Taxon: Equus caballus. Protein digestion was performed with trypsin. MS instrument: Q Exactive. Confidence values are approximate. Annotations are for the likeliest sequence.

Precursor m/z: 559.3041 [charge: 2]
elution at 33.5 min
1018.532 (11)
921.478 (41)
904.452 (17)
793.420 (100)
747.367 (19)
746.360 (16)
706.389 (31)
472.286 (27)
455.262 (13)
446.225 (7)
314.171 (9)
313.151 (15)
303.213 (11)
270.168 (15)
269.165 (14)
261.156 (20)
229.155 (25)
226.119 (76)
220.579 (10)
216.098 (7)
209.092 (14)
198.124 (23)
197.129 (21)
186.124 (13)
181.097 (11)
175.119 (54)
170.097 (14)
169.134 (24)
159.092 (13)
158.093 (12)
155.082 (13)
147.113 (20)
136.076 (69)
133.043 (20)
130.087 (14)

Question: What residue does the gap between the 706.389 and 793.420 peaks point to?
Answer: The gap comes to 87.031. The residue that fits is serine (S), residue mass 87.032.

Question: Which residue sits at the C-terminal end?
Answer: R = arginine.

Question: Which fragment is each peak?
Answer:
- 158.093: y1-NH3
- 169.134: a2
- 175.119: y1
- 197.129: b2
- 198.124: internal PQ-CO
- 216.098: internal QS
- 226.119: internal PQ
- 313.151: internal PQS
- 455.262: y4-NH3
- 472.286: y4
- 706.389: y6
- 793.420: y7
- 904.452: y8-NH3
- 921.478: y8
- 1018.532: y9

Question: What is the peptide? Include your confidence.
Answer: VPQSFSPSLR (99%)